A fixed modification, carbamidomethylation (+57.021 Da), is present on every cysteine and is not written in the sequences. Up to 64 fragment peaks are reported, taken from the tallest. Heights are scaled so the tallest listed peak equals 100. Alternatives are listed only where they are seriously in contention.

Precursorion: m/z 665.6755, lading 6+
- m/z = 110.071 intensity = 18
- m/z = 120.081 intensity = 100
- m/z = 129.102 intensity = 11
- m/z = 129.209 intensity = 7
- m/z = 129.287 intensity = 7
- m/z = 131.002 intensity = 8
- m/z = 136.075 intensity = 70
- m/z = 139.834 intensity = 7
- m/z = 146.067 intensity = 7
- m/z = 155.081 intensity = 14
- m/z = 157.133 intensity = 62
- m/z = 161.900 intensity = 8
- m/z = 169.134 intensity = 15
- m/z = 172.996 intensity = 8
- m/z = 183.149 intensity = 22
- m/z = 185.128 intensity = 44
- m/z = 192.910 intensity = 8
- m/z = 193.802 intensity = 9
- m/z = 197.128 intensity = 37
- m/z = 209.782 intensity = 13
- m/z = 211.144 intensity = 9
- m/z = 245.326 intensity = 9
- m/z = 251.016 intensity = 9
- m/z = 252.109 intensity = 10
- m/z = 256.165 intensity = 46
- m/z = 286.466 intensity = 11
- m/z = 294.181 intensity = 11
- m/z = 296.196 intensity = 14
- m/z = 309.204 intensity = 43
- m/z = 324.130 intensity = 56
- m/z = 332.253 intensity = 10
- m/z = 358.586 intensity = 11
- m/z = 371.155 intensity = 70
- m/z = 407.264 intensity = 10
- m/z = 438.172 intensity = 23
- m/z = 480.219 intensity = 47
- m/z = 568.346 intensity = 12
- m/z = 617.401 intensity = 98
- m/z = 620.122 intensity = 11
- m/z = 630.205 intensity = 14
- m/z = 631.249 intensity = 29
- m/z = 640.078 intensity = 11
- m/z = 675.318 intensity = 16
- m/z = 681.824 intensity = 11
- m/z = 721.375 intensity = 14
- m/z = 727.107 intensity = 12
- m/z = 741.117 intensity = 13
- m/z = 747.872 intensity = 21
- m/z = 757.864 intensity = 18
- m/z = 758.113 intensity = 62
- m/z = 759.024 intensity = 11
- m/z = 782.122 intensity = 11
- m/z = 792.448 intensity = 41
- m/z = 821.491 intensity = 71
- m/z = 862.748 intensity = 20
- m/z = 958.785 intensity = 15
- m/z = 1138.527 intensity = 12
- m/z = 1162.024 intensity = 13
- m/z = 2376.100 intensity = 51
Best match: AIAIAAGVPVVPGTDAPITSLHEAHEFSNTYGFPIIFK + a calcium ion in place of two protons (+37.947 Da) (site open) (about even)
Observed mass: 3988.009 Da
Explained peaks: 120.081: imm(F), 617.401: y5, 821.491: y7, 136.075: imm(Y), 371.155: int(PGTD), 157.133: a2, 2376.100: y20, 256.165: b3, 185.128: b2, 309.204: y5++, 197.128: int(VP), 183.149: int(PI-CO), 862.748: y22+++, 110.071: imm(H), 169.134: int(VP-CO), 155.081: int(PG), 296.196: int(VPV), 568.346: b7, 759.024: y19+++, 129.102: y1-H2O, 294.181: y2, 407.264: y3, 211.144: int(PI)

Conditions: The sample was sourced from Homo sapiens. Conditions of this sample: strain: Jurkat T cells with Raji B cells; material: cell lysate; extract: Strep-Tactin affinity purification of PD-1 complexes. Proteolytic enzyme: trypsin. MS used: Orbitrap Fusion Lumos. Multiply charged fragments may be listed at their singly charged m/z, since the data were charge-deconvoluted.